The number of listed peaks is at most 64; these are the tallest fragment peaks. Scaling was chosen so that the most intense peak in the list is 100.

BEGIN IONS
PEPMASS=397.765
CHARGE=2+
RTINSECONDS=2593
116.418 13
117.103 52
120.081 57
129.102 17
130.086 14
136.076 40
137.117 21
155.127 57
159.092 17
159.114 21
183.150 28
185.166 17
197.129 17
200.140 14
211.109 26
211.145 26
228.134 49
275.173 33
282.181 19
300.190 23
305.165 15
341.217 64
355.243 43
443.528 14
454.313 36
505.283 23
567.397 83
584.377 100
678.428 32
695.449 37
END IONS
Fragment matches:
- y5, 567.40
- b3, 341.22
- y1, 155.13
- b2, 228.13
- y3, 355.24
- y6, 695.45
- y4, 454.31
- y6-NH3, 678.43
- b2-NH3, 211.11
- int. IVS, 300.19
- y1-H2O, 137.12
- int. IVS-H2O, 282.18
- a2, 200.14
Proposed peptides:
  VQIVSIK[+8.0142] (high, 99%)
Chemical formula: C30[13C]6H67N7[15N]2O10; Monoisotopic mass: 793.5153 Da; Explained intensity: 50%; Bonds covered: 5 of 6

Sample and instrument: Taxon: Homo sapiens. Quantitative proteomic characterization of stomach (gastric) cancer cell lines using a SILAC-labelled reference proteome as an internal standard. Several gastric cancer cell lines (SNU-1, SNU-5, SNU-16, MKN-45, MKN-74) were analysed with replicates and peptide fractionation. Proteins were proteolysed with trypsin. The fragmentation method was HCD, and the measurements were made on Q Exactive.